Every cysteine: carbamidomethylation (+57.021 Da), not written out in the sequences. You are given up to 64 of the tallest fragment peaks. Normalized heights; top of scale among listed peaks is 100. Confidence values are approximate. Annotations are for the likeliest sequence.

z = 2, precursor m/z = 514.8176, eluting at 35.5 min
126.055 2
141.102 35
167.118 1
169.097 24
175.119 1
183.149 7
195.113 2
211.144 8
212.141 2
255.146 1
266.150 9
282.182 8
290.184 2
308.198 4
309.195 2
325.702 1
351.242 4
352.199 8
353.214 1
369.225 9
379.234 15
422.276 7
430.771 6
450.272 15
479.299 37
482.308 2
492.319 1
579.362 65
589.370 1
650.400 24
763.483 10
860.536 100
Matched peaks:
175.119 → y1
369.225 → y3
482.308 → y4
579.362 → y5
290.184 → y5²⁺
650.400 → y6
325.702 → y6²⁺
763.483 → y7
860.536 → y8
430.771 → y8²⁺
479.299 → y9²⁺
169.097 → b2
266.150 → b3
379.234 → b4
450.272 → b5
255.146 → y2-NH3
352.199 → y3-NH3
141.102 → a2
351.242 → a4
422.276 → a5
167.118 → internal PP-CO
183.149 → internal PL-CO
195.113 → internal PP
211.144 → internal PL
282.182 → internal PLA
308.198 → internal PPL
492.319 → internal PLAPL
589.370 → internal PPLAPL
Hits:
1. APPLAPLPPR, 99%
Elemental formula: C49H81N13O11
Theoretical neutral mass: 1027.6179 Da
Matched intensity: 98%
Cleavages seen: 8 of 9
Observed mass: 1027.621 Da

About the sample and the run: Sample species: Homo sapiens. The protease used was trypsin. Fragment ions were generated by HCD.